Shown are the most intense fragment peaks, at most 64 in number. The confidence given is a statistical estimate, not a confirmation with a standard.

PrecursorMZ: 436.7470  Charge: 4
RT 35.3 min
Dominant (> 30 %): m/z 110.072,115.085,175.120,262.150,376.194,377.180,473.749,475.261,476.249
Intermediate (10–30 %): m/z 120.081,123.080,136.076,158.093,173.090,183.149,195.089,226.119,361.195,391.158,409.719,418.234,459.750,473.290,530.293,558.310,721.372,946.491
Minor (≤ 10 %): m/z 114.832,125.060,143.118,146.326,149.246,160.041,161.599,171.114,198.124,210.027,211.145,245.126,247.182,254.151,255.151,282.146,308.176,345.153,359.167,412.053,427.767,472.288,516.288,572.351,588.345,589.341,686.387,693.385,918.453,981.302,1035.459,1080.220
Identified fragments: {"imm(H)": 110.072, "imm(Y)": 136.076, "y(1)-NH3": 158.093, "y(1)": 175.120, "int IP-CO": 183.149, "b(2)": 195.089, "int PQ-CO": 198.124, "int IP": 211.145, "int PQ": 226.119, "y(2)-NH3": 245.126, "y(2)": 262.150, "b(3)": 308.176, "y(3)-NH3": 359.167, "b(6) 2+": 361.195, "y(3)": 376.194, "b(7) 2+": 409.719, "b(8) 2+": 473.749, "y(4)": 475.261, "b(9) 2+": 530.293, "b(5)": 558.310, "y(5)": 588.345, "a(6)": 693.385, "b(6)": 721.372, "b(8)": 946.491}
Rank 1: GHLLHYPQIPLVNSR, 0.99
Chemical formula: C80H126N24O20
Theoretical neutral mass: 1742.9580 Da
Precursor mass error: +0.5 ppm
Bonds covered: 12 of 14
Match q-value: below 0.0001
Neutral mass: 1742.959 Da
Order not fixed by the main ion series: G1-H2, L4-H5

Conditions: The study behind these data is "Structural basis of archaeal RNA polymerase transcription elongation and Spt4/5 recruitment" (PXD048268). Origin (species): Pyrococcus furiosus. Conditions of this sample: material: His-tag affinity eluate from cell lysate; genotype: His-tagged rpoD (RNA polymerase subunit D); treatment: pulldown bait: His-tagged RNA polymerase; time: 12 hours growth; medium: half-strength SME with yeast extract, peptone, pyruvate; setting: 95 °C, anaerobic. Proteins were cut into peptides with trypsin. Acquisition was done on Q Exactive HF.